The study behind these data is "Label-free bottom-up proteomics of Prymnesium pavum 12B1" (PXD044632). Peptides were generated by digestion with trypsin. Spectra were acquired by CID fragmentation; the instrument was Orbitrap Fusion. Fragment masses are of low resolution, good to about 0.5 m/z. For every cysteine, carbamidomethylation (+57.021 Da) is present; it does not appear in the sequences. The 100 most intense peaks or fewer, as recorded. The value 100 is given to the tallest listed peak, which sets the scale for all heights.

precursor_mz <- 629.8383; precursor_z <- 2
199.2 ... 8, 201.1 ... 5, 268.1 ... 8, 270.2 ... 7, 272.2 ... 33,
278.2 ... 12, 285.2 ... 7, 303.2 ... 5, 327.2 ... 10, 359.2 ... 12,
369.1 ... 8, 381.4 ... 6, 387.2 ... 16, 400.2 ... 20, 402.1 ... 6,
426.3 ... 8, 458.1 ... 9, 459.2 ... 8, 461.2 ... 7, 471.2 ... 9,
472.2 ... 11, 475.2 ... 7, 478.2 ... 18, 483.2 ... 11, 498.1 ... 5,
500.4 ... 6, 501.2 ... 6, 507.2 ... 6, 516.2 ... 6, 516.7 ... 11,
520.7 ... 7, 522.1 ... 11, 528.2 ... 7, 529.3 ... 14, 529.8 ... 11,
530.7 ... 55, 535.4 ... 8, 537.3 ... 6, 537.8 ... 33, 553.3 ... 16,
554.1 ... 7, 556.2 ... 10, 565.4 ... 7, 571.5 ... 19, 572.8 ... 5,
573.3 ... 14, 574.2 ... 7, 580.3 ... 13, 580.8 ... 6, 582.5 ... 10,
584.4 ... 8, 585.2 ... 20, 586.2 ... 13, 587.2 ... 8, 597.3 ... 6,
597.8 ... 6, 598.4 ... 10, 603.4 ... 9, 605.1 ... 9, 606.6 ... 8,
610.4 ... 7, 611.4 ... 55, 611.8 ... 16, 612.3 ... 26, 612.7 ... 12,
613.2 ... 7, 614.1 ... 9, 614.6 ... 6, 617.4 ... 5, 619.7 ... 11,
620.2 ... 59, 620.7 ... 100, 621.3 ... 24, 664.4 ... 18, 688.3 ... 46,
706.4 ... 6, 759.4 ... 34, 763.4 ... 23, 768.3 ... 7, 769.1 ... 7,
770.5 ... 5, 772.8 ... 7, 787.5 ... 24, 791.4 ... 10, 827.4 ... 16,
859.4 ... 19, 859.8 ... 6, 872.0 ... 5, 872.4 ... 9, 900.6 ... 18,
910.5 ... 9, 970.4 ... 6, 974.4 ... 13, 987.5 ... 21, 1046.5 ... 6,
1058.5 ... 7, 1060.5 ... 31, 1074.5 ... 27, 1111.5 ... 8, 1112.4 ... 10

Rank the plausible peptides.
{"VVCICNLKPR": 0.99}

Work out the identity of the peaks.
| m/z | ion |
|---|---|
| 620.7 | p-H2O++ |
| 530.7 | y8++ |
| 272.2 | y2 |
| 1060.5 | y8 |
| 787.5 | y6 |
| 987.5 | b8 |
| 400.2 | y3 |
| 859.4 | b7 |
| 900.6 | y7 |
| 580.3 | y9++ |
| 359.2 | b3 |
| 472.2 | b4 |
| 199.2 | b2 |
| 610.4 | y5-NH3 |
| 970.4 | b8-NH3 |

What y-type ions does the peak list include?
y2, y3, y6, y7, y8 and y9.

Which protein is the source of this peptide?
tRNA-binding domain-containing protein (AB1Y20_011333, A0AB34IMX3), residues 328 to 337.

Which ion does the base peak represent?
That peak, m/z 620.7, is p-H2O++: the whole peptide after loss of water.